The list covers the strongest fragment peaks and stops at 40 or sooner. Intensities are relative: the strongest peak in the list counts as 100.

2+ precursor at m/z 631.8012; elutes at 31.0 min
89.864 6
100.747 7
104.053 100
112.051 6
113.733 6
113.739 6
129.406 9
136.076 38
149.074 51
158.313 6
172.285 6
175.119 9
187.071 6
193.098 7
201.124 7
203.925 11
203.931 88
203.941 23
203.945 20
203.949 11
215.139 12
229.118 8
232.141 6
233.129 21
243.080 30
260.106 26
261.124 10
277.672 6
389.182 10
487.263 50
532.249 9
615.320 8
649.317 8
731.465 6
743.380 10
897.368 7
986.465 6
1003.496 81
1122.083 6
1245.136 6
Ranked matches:
1. MQPYQQPASGR (99%)
Mass error: +0.4 ppm
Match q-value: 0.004
Neutral mass: 1261.588 Da
Cleavage: one end was not made by the enzyme
Annotated peaks: 104.05 -> Imm-M, 1003.50 -> y9, 487.26 -> y5, 136.08 -> Imm-Y, 243.08 -> b2-NH3, 260.11 -> b2, 233.13 -> int(PY-CO), 389.18 -> int(QPY), 261.12 -> int(PY), 743.38 -> y7, 175.12 -> y1, 615.32 -> y6, 986.47 -> y9-NH3, 232.14 -> y2

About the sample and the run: The proteins were cleaved with trypsin. Recorded on Q Exactive.